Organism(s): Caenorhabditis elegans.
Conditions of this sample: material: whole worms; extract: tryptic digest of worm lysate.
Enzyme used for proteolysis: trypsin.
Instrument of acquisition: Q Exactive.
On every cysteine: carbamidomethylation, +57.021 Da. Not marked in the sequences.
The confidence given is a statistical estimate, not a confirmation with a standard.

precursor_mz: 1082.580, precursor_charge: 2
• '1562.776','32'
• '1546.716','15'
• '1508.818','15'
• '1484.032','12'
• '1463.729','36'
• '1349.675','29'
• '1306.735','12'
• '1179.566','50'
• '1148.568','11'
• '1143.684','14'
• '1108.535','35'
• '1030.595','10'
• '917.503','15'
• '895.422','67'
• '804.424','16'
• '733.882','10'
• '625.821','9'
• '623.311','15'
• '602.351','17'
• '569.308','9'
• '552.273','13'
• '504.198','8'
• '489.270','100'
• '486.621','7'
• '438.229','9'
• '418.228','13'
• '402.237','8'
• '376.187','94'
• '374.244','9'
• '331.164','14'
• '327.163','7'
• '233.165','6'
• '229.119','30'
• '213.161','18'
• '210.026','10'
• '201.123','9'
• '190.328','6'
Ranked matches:
  DIFLIVNGLANVGSQANYQK (0.99)
Monoisotopic mass: 2163.1324 Da
Bond coverage: 12 of 19
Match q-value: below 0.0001
Protein match: CUB domain-containing protein (CELE_R10H10.3, Q21916)
Position in protein: 163-182
Order taken from the database: D1-I2, G8-L9, N11-V12, G13-Q15, Y18-K20
Peak identities: 201.12 a2, 229.12 b2, 374.24 int(IFL), 376.19 b3, 438.23 y3, 489.27 b4, 552.27 y4, 602.35 b5, 623.31 y5, 895.42 y8, 1108.54 y10, 1179.57 y11, 1349.68 y13, 1463.73 y14, 1562.78 y15
Likely co-fragmented peptide: VLITGSSSGGYLILSCLISPK [z=2] - 213.16 b2, 804.42 y7, 917.50 y8, 1030.60 y9, 1306.74 y11